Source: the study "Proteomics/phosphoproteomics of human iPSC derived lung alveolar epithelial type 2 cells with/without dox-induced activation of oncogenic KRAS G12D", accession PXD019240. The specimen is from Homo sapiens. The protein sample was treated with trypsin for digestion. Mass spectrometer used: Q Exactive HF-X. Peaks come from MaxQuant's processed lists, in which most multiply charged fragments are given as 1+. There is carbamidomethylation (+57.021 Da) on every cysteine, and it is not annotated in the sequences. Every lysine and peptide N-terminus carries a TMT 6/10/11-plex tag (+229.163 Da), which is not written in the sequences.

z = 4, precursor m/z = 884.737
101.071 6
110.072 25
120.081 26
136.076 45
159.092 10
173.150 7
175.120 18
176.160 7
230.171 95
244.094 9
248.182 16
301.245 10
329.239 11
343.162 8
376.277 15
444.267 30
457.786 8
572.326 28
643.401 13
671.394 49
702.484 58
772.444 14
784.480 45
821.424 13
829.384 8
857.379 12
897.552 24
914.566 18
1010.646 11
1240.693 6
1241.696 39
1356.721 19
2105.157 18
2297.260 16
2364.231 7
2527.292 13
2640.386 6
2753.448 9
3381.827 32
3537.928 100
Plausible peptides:
- VDQVIILYSGDKIYDDYYPDLKGR | 0.90
PTMs: only the fixed ones
Molecular formula: C155[13C]12H258N33[15N]3O47
Theoretical neutral mass: 3534.9219 Da
Explained intensity: 52%
Protein's organism: Homo sapiens
Neutral mass: 3534.919 Da
Marked peaks:
175.120 y1
702.484 y4
914.566 y6
457.786 y6(2+)
1240.693 y8
329.239 b1
444.267 b2
572.326 b3
671.394 b4
784.480 b5
1010.646 b7
301.245 a1
643.401 a4
244.094 internal-DQ
343.162 internal-DQV
101.071 imm Q
136.076 imm Y
230.171 tag ion